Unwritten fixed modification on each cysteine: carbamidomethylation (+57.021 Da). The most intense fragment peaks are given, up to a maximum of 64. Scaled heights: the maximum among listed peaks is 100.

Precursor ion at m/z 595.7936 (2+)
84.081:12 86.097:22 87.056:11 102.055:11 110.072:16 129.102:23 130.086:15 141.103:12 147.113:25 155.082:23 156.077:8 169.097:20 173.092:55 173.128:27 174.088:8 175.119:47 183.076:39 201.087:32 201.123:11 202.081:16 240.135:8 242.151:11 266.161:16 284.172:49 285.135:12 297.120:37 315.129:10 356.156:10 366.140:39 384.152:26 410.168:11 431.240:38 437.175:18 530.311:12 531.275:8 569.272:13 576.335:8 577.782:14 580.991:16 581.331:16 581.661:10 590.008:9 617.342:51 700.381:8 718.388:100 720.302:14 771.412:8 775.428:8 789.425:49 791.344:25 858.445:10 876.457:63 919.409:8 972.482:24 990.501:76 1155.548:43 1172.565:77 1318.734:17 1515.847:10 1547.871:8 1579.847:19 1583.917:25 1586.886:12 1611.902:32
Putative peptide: EANSATSVFHK [confident, 99%]
Chemical formula: C51H79N15O18; Calculated mass: 1189.5728 Da; Backbone bonds with an ion: 10 of 10; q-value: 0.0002; Observed mass: 1189.573 Da; Stretches of unproven order: none
Fragment annotation: 84.081 [imm. K-NH3], 87.056 [imm. N], 102.055 [a1], 110.072 [imm. H], 129.102 [y1-H2O], 130.086 [y1-NH3], 147.113 [y1], 173.092 [a2], 174.088 [internal NS-CO], 183.076 [b2-H2O], 201.087 [b2], 202.081 [internal NS], 266.161 [y2-H2O], 284.172 [y2], 285.135 [internal FH], 297.120 [b3-H2O], 315.129 [b3], 384.152 [b4-H2O], 431.240 [y3], 530.311 [y4], 531.275 [y10²⁺], 617.342 [y5], 700.381 [y6-H2O], 718.388 [y6], 771.412 [y7-H2O], 789.425 [y7], 858.445 [y8-H2O], 876.457 [y8], 972.482 [y9-H2O], 990.501 [y9]

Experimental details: Organism(s): Arabidopsis thaliana. Conditions of this sample: strain: Col-0; material: root; treatment: biotin 150 µM, 1 h; extract: streptavidin pull-down of biotinylated proteins. Peptides were produced with trypsin as the protease. The measurements were made on Q Exactive HF. Peaks come from MaxQuant's processed lists, in which most multiply charged fragments are given as 1+.